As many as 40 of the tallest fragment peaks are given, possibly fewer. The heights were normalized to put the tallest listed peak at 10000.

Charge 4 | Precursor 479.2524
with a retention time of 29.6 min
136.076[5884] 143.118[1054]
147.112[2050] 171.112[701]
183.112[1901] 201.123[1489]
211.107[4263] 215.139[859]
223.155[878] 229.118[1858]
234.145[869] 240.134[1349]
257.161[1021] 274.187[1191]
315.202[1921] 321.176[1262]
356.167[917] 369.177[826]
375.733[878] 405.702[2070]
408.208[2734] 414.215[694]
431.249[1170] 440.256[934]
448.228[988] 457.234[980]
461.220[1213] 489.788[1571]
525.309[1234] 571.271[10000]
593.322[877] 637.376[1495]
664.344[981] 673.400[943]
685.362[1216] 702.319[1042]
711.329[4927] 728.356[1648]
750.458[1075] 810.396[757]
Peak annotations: 147.112 [y1+] | 315.202 [y3+] | 637.376 [y6+] | 750.458 [y7+] | 375.733 [y7++] | 440.256 [y8++] | 489.788 [y9++] | 525.309 [y10++] | 702.319 [b6+] | 201.123 [y2-NH3+] | 431.249 [y8-H2O++] | 136.076 [immonium Y]
Peptide: KLENCNYAVELGKHPAK, confident
Precursor mass error: -1.3 ppm
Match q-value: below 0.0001
Source protein: Plastin-3 (PLS3, P13797)
Residues: 459-475
Organism: Homo sapiens
Residues the ladder does not order: K1-N6, G12-H14, P15-A16

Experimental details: This one is from Homo sapiens. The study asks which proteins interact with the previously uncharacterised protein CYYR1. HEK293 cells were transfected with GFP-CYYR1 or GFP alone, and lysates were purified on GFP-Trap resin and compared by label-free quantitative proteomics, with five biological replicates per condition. Sample details: strain: HEK293; material: cell lysate; extract: GFP-Trap affinity pull-down. Protease for the digest: trypsin. The measurements used Q Exactive HF-X as the mass spectrometer and HCD for fragmentation.